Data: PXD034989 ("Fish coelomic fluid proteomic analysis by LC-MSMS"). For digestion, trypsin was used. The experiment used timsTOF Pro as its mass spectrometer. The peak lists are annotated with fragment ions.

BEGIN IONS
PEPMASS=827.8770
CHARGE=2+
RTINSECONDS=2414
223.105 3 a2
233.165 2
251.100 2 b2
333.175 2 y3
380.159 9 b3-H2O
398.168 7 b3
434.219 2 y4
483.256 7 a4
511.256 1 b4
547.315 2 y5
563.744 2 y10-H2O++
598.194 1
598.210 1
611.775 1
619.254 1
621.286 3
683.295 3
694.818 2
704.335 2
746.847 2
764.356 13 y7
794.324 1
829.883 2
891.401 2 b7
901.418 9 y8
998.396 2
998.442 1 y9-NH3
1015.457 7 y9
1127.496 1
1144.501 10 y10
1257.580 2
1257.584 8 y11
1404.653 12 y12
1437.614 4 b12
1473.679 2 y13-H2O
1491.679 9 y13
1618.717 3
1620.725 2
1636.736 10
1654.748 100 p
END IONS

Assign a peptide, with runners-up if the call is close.
YSFIENHGC[+57.0215]LTDAK
Probability: 99%
Could also be: n/a

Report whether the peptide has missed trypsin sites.
None.

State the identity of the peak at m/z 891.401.
The peak at m/z 891.401 comes from b7, that is, the first 7 residues (YSFIENH), charge 1+.

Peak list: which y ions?
y3, y4, y5, y7, y8, y9, y10, y11, y12 and y13.